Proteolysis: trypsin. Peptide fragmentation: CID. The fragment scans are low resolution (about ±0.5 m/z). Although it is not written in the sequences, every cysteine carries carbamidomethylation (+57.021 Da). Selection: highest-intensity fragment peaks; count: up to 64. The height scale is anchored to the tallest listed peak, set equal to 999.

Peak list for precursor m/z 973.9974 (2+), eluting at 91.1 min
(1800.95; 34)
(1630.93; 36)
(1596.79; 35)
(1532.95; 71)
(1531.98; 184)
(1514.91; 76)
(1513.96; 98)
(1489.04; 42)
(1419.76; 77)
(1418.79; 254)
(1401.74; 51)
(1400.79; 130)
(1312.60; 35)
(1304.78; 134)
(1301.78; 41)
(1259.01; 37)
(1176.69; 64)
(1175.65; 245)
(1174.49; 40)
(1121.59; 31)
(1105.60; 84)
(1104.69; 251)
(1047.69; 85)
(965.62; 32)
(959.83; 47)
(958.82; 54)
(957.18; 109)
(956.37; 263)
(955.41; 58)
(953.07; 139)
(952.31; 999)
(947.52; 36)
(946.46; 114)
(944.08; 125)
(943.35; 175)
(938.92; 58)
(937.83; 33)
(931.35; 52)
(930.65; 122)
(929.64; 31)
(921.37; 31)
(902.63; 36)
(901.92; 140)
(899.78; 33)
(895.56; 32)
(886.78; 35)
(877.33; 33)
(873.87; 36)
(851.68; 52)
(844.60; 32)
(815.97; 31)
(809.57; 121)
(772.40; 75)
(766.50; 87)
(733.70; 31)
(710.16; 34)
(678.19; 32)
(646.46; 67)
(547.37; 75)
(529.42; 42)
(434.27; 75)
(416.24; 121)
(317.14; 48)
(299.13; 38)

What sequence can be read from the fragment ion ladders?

Precursor m/z 973.9974 at 2+ works out to 1945.980 Da neutral mass.

y-ion ladder, read starting at the C-terminus, from H2O plus a proton (19.018):
y? 434.27: +415.25 = a gap that this step does not resolve
y? 547.37: +113.10 = L/I
y? 646.46: +99.09 = V
y? 809.57: +163.11 = Y
y? 946.46: +136.89 = H
y? 1047.69: +101.23 = T
y? 1104.69: +57.00 = G
y? 1175.65: +70.96 = A
y? 1304.78: +129.13 = E
y? 1418.79: +114.01 = N
y? 1531.98: +113.19 = L/I
y? 1630.93: +98.95 = V
Interval from the last y ion to the full peptide (MH+): 316.06 = a gap that may be C(+57.02) + R (this step gives no order)

b ladder from the N-terminus, baseline proton = 1.007:
b? 317.14: +316.13 = a gap that may be C(+57.02) + R (this step gives no order)
b? 416.24: +99.10 = V
b? 772.40: +356.16 = a gap that this step does not resolve
b? 1301.78: +529.38 = a gap that this step does not resolve
b? 1400.79: +99.01 = V
b? 1513.96: +113.17 = L/I
b? 1800.95: +286.99 = a gap that may be M + R, or T + W (this step gives no order)
MH+ - H2O - last b ion: 128.03 = K/Q

The steps fix <316.13>VLNEAGTHYVL<286.99>(K/Q), where a mass stands for residues that they leave open. L = Leu or Ile.

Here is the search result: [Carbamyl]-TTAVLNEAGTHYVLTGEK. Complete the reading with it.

316.13 Da is [Carbamyl]-TTA, whose residues add up to 316.138.
286.99 Da is TGE, whose residues add up to 287.112.
The peptide's calculated mass is 1945.975 Da.

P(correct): 0.85
Marked peaks: 434.27 (y4), 547.37 (y5), 646.46 (y6), 809.57 (y7), 946.46 (y8), 1047.69 (y9), 1104.69 (y10), 1175.65 (y11), 1304.78 (y12), 1418.79 (y13), 710.16 (y13²⁺), 1531.98 (y14), 766.50 (y14²⁺), 1630.93 (y15), 815.97 (y15²⁺), 851.68 (y16²⁺), 901.92 (y17²⁺), 317.14 (b3), 416.24 (b4), 772.40 (b7), 1301.78 (b12), 1400.79 (b13), 1513.96 (b14), 1800.95 (b17), 929.64 (y8-NH3), 299.13 (b3-H2O), 1121.59 (b11-NH3), 947.52 (y8 isotope), 1105.60 (y10 isotope), 1176.69 (y11 isotope), 1419.76 (y13 isotope), 1532.95 (y14 isotope)